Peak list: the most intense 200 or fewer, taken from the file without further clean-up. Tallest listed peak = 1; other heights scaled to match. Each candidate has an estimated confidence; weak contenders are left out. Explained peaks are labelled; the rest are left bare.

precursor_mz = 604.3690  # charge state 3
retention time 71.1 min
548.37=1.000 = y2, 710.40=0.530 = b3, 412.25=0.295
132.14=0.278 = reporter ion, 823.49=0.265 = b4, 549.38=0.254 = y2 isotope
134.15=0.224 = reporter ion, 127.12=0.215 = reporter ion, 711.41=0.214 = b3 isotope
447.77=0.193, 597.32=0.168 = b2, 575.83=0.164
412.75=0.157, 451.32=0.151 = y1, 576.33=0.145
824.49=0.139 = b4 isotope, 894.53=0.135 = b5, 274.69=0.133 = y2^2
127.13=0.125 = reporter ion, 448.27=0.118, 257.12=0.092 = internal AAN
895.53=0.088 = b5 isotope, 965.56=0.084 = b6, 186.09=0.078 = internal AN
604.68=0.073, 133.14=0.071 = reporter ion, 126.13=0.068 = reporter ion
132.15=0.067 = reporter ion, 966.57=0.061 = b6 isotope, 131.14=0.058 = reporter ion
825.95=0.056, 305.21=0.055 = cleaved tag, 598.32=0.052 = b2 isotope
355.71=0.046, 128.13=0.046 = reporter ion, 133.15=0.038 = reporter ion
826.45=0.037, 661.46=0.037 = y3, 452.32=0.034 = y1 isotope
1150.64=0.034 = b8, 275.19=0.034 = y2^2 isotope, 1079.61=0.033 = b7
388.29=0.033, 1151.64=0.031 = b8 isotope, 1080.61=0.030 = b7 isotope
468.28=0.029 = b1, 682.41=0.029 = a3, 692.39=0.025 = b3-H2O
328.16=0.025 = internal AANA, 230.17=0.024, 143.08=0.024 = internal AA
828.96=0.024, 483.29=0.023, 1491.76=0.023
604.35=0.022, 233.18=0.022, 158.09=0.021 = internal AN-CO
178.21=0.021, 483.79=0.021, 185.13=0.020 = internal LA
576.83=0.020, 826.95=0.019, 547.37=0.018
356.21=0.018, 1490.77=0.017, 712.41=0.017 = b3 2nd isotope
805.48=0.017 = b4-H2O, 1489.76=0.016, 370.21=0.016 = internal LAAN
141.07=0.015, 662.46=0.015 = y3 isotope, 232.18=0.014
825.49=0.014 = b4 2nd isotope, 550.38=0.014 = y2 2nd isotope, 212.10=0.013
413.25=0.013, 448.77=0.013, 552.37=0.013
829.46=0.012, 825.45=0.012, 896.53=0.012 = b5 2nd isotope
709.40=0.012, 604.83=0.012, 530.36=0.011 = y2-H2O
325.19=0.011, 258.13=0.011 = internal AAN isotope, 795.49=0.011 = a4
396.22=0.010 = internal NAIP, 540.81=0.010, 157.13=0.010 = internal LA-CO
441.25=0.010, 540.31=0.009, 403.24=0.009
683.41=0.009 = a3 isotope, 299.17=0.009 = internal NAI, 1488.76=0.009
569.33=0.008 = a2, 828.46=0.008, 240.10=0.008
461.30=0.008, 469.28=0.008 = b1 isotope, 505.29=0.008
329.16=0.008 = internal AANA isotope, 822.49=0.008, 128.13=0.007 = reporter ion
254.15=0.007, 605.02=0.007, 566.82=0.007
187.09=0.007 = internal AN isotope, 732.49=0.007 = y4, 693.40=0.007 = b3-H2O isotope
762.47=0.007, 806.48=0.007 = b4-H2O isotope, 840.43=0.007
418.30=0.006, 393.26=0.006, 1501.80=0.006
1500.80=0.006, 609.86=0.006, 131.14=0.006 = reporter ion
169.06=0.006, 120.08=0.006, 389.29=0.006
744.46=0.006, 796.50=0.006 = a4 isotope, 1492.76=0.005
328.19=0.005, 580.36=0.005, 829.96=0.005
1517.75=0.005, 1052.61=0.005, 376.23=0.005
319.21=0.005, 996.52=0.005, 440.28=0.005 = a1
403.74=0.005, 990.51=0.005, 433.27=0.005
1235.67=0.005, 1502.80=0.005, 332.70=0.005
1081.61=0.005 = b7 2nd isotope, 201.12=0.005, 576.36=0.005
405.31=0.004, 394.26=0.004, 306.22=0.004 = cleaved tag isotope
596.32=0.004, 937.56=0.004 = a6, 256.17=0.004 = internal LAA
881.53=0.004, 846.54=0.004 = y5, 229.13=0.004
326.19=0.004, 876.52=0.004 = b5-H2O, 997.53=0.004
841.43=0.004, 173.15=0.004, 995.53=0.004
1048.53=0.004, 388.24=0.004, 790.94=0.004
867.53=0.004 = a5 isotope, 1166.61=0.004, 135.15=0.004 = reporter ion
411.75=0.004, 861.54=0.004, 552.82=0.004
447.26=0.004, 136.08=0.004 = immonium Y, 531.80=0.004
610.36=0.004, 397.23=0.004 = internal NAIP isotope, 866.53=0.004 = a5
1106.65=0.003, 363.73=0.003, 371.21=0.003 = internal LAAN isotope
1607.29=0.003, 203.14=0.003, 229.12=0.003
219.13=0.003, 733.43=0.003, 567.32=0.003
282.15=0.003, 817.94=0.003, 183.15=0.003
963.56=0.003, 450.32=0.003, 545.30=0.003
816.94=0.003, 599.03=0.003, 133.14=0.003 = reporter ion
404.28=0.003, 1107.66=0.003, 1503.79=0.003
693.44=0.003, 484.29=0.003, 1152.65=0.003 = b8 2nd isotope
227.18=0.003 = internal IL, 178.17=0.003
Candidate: (+304.21)-YEILAANAIPK(+304.21)
Chance of being right: 99%
Modifications: a TMTpro tag on the N-terminus and a TMTpro tag on K11; Mass error: +0.1 ppm; Share of listed intensity explained: 71%; Cleavages seen: 10 of 10; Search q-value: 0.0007; Species: Mus musculus; Precursor neutral mass: 1810.085 Da; Order not shown by the fragments: none

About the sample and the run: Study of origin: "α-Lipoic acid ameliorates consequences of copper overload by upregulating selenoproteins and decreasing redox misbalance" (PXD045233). The sample is from Mus musculus. Sample details: strain: 3T3-L1; material: preadipocytes; method: TMTpro labelling, no fractionation. Proteins were digested with trypsin. Dissociation method: HCD.